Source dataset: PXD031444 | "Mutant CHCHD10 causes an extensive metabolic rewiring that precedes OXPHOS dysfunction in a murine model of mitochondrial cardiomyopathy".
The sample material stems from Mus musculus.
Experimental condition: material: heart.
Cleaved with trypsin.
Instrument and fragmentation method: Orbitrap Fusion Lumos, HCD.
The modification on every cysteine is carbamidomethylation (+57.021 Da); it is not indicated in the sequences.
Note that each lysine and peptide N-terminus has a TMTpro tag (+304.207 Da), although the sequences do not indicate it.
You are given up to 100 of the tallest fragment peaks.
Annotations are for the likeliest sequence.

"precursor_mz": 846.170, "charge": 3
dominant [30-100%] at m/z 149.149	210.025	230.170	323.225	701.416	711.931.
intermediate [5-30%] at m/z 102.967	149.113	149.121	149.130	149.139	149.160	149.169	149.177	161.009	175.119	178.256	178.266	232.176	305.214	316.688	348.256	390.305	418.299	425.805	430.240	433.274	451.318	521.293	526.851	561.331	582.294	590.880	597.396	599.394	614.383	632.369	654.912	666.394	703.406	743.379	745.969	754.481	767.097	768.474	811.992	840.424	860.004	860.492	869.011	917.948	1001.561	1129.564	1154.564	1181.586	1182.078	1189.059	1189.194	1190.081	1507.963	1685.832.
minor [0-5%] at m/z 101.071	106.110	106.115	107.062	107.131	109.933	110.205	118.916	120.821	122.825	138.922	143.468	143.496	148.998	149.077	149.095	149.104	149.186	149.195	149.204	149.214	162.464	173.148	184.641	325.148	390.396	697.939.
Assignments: 451.318 y1 +K, 614.383 y2 +Y, 701.416 y3 +S, 1001.561 y6 +SNV, 418.299 b1 +I, 425.805 b2++ +K, 526.851 b4++ +TT, 590.880 b5++ +Q, 654.912 b6++ +Q, 711.931 b7++ +N, 768.474 b8++ +I, 811.992 b9++ +S, 869.011 b10++ +N, 860.004 b10-H2O++, 860.492 b10-NH3++, 390.305 a1, 101.071 imm Q, 305.214 cleaved tag
Top candidate: IKTTQQNISNVSYK
Conf.: 0.99
Monoisotopic mass: 2535.4842 Da
Bond coverage: 12 of 13
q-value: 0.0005
Protein match: Nebulette (Nebl, B7ZCI2)
Residues: 583-596
Measured neutral mass: 2535.488 Da
Order not fixed by the main ion series: none